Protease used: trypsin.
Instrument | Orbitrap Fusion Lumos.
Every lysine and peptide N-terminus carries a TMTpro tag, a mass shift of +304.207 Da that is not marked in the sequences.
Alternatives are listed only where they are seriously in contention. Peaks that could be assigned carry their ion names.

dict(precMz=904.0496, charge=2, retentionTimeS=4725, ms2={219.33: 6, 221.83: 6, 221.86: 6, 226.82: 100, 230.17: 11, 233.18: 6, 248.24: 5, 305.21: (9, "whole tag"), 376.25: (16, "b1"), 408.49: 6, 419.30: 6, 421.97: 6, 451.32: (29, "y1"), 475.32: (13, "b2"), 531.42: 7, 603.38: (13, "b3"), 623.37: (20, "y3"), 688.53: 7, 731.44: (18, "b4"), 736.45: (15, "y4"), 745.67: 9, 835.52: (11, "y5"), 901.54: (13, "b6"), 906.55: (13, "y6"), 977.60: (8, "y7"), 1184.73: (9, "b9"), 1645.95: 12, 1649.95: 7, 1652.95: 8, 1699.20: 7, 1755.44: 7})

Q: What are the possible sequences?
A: AVQQVAAVLGDK
Estimated probability: 99%

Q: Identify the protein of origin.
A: Leucine--tRNA ligase (leuS, Q6MQU3), residues 767 to 778.